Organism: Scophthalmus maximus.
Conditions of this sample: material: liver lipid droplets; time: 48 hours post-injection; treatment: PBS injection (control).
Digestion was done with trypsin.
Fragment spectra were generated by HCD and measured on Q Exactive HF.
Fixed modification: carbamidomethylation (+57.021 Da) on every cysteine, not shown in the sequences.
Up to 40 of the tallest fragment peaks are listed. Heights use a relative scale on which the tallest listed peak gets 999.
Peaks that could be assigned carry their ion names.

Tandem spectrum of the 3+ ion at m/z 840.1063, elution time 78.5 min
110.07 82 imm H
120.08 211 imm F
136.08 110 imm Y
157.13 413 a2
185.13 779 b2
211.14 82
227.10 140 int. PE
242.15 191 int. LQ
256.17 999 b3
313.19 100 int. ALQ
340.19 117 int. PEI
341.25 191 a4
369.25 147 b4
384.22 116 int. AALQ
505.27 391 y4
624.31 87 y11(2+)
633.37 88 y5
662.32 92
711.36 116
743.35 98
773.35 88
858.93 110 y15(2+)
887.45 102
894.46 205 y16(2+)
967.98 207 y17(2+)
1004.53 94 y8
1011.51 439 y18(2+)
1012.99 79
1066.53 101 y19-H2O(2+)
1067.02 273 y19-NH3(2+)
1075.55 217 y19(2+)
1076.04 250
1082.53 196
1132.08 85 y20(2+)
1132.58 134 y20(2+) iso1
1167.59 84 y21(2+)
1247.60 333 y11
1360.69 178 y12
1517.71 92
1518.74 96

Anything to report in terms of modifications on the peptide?
No, none.

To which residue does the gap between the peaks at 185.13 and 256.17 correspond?
The observed gap, 71.04, agrees with the residue mass of alanine (A), 71.04.

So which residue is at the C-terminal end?
Phenylalanine, symbol F.

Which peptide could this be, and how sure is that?
IAALQSFADQLIGADHYAKPEIF (confidence 0.99)

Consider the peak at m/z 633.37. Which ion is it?
m/z 633.37: y5, the last 5 residues (KPEIF), charge 1+.

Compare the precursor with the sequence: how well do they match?
The error is +2.7 ppm relative to the theoretical m/z of 840.1041.

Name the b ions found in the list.
b2, b3 and b4.